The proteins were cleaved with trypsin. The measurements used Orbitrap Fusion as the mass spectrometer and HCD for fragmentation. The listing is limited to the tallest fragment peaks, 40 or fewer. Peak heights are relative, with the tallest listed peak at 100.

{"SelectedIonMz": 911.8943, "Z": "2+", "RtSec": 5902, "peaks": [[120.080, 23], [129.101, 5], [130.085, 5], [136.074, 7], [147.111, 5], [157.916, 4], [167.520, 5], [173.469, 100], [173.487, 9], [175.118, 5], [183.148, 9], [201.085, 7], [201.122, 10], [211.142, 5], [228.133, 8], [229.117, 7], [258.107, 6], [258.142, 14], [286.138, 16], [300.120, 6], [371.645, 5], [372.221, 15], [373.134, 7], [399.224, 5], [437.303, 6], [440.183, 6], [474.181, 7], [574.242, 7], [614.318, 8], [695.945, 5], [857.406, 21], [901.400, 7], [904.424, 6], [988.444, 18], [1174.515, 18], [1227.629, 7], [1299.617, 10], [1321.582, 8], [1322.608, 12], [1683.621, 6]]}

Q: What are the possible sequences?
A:
* AEDGEFWMSFSDFVR	0.99

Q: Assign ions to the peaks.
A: 120.080 imm. F | 857.406 y7 | 988.444 y8 | 1174.515 y9 | 1321.582 y10 | 373.134 b4 | 201.085 b2 | 175.118 y1

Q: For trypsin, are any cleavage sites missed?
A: None present.